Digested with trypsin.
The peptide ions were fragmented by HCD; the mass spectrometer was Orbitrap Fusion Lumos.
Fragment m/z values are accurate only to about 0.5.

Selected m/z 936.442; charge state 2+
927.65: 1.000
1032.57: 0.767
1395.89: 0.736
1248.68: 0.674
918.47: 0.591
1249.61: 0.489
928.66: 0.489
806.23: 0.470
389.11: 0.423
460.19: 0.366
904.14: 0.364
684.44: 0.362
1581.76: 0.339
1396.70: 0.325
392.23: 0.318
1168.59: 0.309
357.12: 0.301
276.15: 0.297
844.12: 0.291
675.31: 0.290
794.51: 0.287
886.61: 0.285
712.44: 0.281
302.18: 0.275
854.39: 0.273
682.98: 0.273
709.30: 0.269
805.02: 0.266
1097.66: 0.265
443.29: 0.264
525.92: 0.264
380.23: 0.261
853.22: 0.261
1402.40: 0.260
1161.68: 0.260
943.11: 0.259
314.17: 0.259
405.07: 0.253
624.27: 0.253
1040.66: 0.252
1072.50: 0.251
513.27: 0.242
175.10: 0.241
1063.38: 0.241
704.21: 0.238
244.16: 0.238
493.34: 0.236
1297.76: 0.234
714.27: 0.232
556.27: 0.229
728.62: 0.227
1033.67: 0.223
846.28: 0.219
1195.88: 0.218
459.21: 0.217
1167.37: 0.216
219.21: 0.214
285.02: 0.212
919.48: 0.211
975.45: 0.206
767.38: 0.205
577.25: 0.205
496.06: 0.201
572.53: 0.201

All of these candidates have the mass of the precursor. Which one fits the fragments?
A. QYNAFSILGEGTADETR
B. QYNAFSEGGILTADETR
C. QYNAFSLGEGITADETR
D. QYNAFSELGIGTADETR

Chosen: B (QYNAFSEGGILTADETR). In terms of matched b and y ions, the counts are 7 for A, 12 for B, 9 for C and 10 for D.

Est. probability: 99%
Fragment annotation:
y1: 175.10
y2: 276.15
b3-NH3: 389.11
b4-H2O: 459.21
b4-NH3: 460.19
b5: 624.27
y6-NH3: 675.31
y8: 918.47
y8 isotope: 919.48
precursor-H2O++: 927.65
y9: 975.45
y10: 1032.57
y10 isotope: 1033.67
y11: 1161.68
y12: 1248.68
y12 isotope: 1249.61
y13: 1395.89
y13 isotope: 1396.70